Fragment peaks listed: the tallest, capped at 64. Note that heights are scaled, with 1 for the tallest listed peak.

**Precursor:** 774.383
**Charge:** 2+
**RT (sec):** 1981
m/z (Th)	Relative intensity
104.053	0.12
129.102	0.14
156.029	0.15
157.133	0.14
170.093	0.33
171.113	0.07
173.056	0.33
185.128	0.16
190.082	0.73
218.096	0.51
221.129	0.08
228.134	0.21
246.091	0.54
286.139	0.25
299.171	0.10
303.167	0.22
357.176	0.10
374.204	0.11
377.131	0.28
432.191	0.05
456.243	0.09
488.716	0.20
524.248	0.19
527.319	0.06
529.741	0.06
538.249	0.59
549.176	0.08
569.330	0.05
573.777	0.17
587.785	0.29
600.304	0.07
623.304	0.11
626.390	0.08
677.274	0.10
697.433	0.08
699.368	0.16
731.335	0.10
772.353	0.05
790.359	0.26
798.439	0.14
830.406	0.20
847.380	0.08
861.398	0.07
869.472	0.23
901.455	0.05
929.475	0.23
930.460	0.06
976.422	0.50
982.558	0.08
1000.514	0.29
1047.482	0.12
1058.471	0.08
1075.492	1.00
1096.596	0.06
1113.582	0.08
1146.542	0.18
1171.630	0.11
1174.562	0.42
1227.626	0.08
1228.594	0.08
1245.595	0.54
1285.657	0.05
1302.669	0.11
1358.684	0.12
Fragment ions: 190.082 [y2]; 303.167 [y3]; 374.204 [y4]; 1171.630 [y12]; 1302.669 [y13]; 246.091 [b2]; 377.131 [b3]; 549.176 [b5]; 677.274 [b6]; 790.359 [b7]; 847.380 [b8]; 976.422 [b9]; 488.716 [b9++]; 1075.492 [b10]; 538.249 [b10++]; 1174.562 [b11]; 587.785 [b11++]; 1245.595 [b12]; 623.304 [b12++]; 1358.684 [b13]; 173.056 [y2-NH3]; 286.139 [y3-NH3]; 357.176 [y4-NH3]; 456.243 [y5-NH3]; 982.558 [y10-NH3]; 1096.596 [y11-H2O]; 1285.657 [y13-NH3]; 772.353 [b7-H2O]; 1058.471 [b10-NH3]; 529.741 [b10-NH3++]; 218.096 [a2]; 157.133 [internal-AL-CO]; 171.113 [internal-IG]; 185.128 [internal-AL]; 228.134 [internal-LN]; 299.171 [internal-ALN]; 432.191 [internal-MGDK]; 104.053 [imm(M)]
Call: NMMGDKIGEVVALNG
Match confidence: 99%
Other possibilities: none close
PTMs: none
Molecular formula: C64H110N18O22S2
Theoretical neutral mass: 1546.7483 Da
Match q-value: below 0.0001
Species: Cellulophaga lytica
Precursor neutral mass: 1546.751 Da
Order taken from the database: N1-M2, G4-D5, N14-G15

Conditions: The study's record names Cellulophaga lytica and Pseudosulfitobacter pseudonitzschiae. Experimental condition: material: cells from agar colonies; medium: RMAR agar (1.2% agar). Proteolysis was carried out with trypsin. Instrument: Orbitrap Exploris 480; fragmentation: HCD.